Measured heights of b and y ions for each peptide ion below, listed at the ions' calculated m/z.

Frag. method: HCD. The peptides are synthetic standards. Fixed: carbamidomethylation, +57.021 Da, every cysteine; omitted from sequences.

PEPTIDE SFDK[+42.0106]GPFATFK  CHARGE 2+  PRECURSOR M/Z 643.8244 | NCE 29
[
(147.113, 70) "y1"
(235.108, 250) "b2"
(294.181, 120) "y2"
(350.135, 110) "b3"
(395.229, 150) "y3"
(466.266, 100) "y4"
(469.261, 80) "y8(2+)"
(520.240, 70) "b4"
(526.774, 110) "y9(2+)"
(577.262, 50) "b5"
(600.308, 70) "y10(2+)"
(613.334, 20) "y5"
(710.387, 310) "y6"
(767.409, 999) "y7"
(937.514, 260) "y8"
(1052.541, 589) "y9"
]

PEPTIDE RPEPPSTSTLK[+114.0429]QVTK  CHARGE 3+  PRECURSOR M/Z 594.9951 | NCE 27
[
(147.113, 290) "y1"
(240.632, 40) "b4(2+)"
(248.160, 340) "y2"
(289.158, 70) "b5(2+)"
(332.674, 50) "b6(2+)"
(347.229, 140) "y3"
(383.204, 350) "b3"
(415.758, 240) "y6(2+)"
(466.282, 240) "y7(2+)"
(475.287, 290) "y4"
(477.238, 30) "b9(2+)"
(480.257, 280) "b4"
(509.798, 180) "y8(2+)"
(533.780, 50) "b10(2+)"
(560.322, 80) "y9(2+)"
(577.309, 190) "b5"
(654.849, 120) "b11(2+)"
(664.341, 400) "b6"
(700.891, 120) "y12(2+)"
(717.425, 999) "y5"
(718.878, 90) "b12(2+)"
(765.389, 460) "b7"
(768.412, 180) "b13(2+)"
(818.936, 90) "b14(2+)"
(830.509, 579) "y6"
(852.421, 290) "b8"
(931.557, 430) "y7"
(953.469, 330) "b9"
(1018.589, 300) "y8"
(1066.553, 200) "b10"
(1119.637, 100) "y9"
(1206.669, 50) "y10"
(1303.722, 30) "y11"
]

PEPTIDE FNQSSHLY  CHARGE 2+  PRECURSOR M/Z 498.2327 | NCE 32
[
(182.081, 902) "y1"
(262.119, 999) "b2"
(295.165, 269) "y2"
(351.154, 118) "b6(2+)"
(367.677, 54) "y6(2+)"
(390.177, 172) "b3"
(424.698, 54) "y7(2+)"
(432.224, 612) "y3"
(477.209, 43) "b4"
(519.256, 559) "y4"
(606.288, 881) "y5"
(701.300, 129) "b6"
(734.347, 516) "y6"
(848.390, 591) "y7"
]

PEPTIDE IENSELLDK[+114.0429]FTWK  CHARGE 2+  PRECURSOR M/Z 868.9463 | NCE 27
[
(147.113, 160) "y1"
(243.134, 519) "b2"
(333.192, 330) "y2"
(357.177, 240) "b3"
(434.240, 340) "y3"
(444.209, 230) "b4"
(573.251, 330) "b5"
(581.308, 300) "y4"
(647.346, 30) "y9(2+)"
(686.336, 210) "b6"
(690.862, 140) "y10(2+)"
(747.883, 629) "y11(2+)"
(799.420, 70) "b7"
(812.404, 390) "y12(2+)"
(823.446, 390) "y5"
(914.447, 90) "b8"
(938.473, 939) "y6"
(1051.557, 999) "y7"
(1156.584, 70) "b9"
(1164.641, 849) "y8"
(1293.684, 330) "y9"
(1303.653, 90) "b10"
(1380.716, 370) "y10"
(1404.701, 70) "b11"
(1494.759, 310) "y11"
(1590.780, 40) "b12"
(1623.801, 60) "y12"
]

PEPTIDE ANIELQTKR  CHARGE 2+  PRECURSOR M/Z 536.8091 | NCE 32
[
(175.119, 460) "y1"
(186.087, 689) "b2"
(299.171, 130) "b3"
(303.214, 50) "y2"
(323.206, 60) "y5(2+)"
(387.727, 40) "y6(2+)"
(404.262, 150) "y3"
(428.214, 60) "b4"
(444.269, 160) "y7(2+)"
(501.291, 100) "y8(2+)"
(532.320, 350) "y4"
(541.298, 10) "b5"
(645.404, 809) "y5"
(770.404, 30) "b7"
(774.447, 999) "y6"
(887.531, 410) "y7"
(1001.574, 30) "y8"
]

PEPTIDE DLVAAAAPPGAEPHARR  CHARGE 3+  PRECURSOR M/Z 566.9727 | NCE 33
[
(175.119, 90) "y1"
(229.118, 430) "b2"
(318.688, 20) "y5(2+)"
(328.187, 160) "b3"
(399.224, 70) "b4"
(447.239, 20) "y8(2+)"
(470.261, 40) "b5"
(495.765, 110) "y9(2+)"
(541.298, 20) "b6"
(544.291, 729) "y10(2+)"
(579.810, 330) "y11(2+)"
(615.329, 440) "y12(2+)"
(636.369, 90) "y5"
(650.847, 599) "y13(2+)"
(686.366, 999) "y14(2+)"
(735.900, 210) "y15(2+)"
(893.470, 10) "y8"
(990.523, 50) "y9"
(1087.576, 50) "y10"
]

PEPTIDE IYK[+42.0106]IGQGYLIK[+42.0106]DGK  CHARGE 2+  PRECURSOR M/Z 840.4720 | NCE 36
[
(147.113, 30) "y1"
(204.134, 240) "y2"
(277.155, 200) "b2"
(319.161, 280) "y3"
(447.260, 999) "b3"
(489.267, 769) "y4"
(560.344, 40) "b4"
(602.351, 330) "y5"
(617.366, 50) "b5"
(715.435, 180) "y6"
(745.424, 20) "b6"
(802.446, 50) "b7"
(878.498, 60) "y7"
(935.520, 180) "y8"
(965.509, 20) "b8"
(1063.578, 20) "y9"
(1120.600, 290) "y10"
(1233.684, 120) "y11"
(1403.789, 20) "y12"
]